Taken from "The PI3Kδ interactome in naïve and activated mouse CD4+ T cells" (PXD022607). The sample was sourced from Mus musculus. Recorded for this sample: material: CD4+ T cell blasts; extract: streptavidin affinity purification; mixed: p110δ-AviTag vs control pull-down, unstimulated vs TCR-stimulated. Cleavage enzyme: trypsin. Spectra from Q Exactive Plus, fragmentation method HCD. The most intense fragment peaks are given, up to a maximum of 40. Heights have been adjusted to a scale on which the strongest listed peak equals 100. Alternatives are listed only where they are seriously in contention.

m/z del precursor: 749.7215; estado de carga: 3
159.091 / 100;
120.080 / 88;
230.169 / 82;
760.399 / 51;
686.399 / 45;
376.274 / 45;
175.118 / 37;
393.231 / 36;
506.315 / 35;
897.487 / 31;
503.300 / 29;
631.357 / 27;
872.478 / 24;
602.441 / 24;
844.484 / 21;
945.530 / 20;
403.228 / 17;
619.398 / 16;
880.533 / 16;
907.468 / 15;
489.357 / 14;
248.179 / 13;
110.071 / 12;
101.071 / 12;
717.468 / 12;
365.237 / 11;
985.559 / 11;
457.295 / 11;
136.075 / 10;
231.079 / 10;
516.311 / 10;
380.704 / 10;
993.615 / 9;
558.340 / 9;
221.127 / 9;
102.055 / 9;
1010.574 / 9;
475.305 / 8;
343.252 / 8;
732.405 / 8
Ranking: {"(tmt)-SSVQEFM(ox)TFTSQLIVER": "very strong"}
Mass error: -1.3 ppm; Bonds covered: 9 of 16; From protein: Synaptobrevin homolog YKT6 (Ykt6, Q9CQW1); Residues: 34-50; Species: Mus musculus; Measured neutral mass: 2246.143 Da; Residues the ladder does not order: S1-V3, M7-F9, S11-L13, V15-E16
Peak assignments: imm(Q) at 101.071, imm(E) at 102.055, imm(F) at 120.080, y1 at 175.118, whole tag at 230.169, y3 at 403.228, a3 at 475.305, b3 at 503.300, y4 at 516.311, b4 at 631.357, a5 at 732.405, b5 at 760.399, y7 at 844.484, b6 at 907.468, y8 at 945.530